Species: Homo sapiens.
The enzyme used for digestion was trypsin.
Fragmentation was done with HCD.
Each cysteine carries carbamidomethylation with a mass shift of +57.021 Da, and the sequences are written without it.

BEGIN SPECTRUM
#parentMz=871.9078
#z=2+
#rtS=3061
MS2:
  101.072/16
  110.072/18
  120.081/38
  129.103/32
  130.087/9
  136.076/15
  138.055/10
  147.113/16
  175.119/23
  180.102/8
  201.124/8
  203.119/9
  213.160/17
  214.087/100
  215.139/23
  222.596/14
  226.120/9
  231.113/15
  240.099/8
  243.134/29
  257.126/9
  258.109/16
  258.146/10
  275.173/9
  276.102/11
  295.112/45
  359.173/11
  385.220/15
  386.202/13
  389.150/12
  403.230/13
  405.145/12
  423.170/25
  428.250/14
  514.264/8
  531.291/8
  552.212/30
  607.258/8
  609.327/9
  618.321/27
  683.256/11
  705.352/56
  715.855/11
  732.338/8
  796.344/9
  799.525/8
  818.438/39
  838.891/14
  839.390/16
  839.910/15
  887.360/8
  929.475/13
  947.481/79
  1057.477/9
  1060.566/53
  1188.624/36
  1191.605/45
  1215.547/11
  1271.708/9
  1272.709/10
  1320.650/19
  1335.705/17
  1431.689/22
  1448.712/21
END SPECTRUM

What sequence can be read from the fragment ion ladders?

The precursor's neutral mass is 1741.801 Da, given m/z 871.9078 and charge 2+.

y series, read from the C-terminus, beginning at water plus a proton (19.018):
y1 147.113: +128.095 = K
y2 275.173: +128.060 = Q
y3 403.230: +128.057 = Q
y4 531.291: +128.061 = Q
y5 618.321: +87.030 = S
y6 705.352: +87.031 = S
y7 818.438: +113.086 = L/I
y8 947.481: +129.043 = E
y9 1060.566: +113.085 = L/I
y10 1191.605: +131.039 = M
y11 1320.650: +129.045 = E
y12 1448.712: +128.062 = Q
MH+ exceeds the last y ion by 294.10, corresponding to possibly F + M(+15.99), or M + Y (order not shown)

b series, read from the N-terminus, beginning at a proton (1.007):
b2 295.112: +294.105 = possibly F + M(+15.99), or M + Y (order not shown)
b3 423.170: +128.058 = Q
b4 552.212: +129.042 = E
b5 683.256: +131.044 = M
b6 796.344: +113.088 = L/I

Sequence with mass gaps: [294.105 Da]QEMLELSSQQQK. I and L are not distinguished.

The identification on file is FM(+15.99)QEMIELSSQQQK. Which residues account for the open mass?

The gap of 294.105 is FM(+15.99), calculated 294.104.
The whole peptide comes to 1741.802 Da, against 1741.801 measured.

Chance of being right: 99%
Identified fragments: {"147.113": "y1", "275.173": "y2", "403.230": "y3", "531.291": "y4", "618.321": "y5", "705.352": "y6", "818.438": "y7", "947.481": "y8", "1060.566": "y9", "1191.605": "y10", "1320.650": "y11", "1448.712": "y12", "295.112": "b2", "423.170": "b3", "552.212": "b4", "683.256": "b5", "796.344": "b6", "129.103": "y1-18", "130.087": "y1-17", "258.146": "y2-17", "385.220": "y3-18", "386.202": "y3-17", "514.264": "y4-17", "929.475": "y8-18", "1431.689": "y12-17", "715.855": "y12-18(2+)", "231.113": "b2-64", "359.173": "b3-64", "732.338": "b6-64", "839.910": "p-64(2+)", "201.124": "internal LS", "215.139": "internal IE-28", "240.099": "internal QE-18", "243.134": "internal IE", "257.126": "internal QQ", "258.109": "internal QE", "276.102": "internal M(+15.99)Q", "389.150": "internal QEM", "405.145": "internal M(+15.99)QE", "101.072": "immonium Q", "120.081": "immonium F"}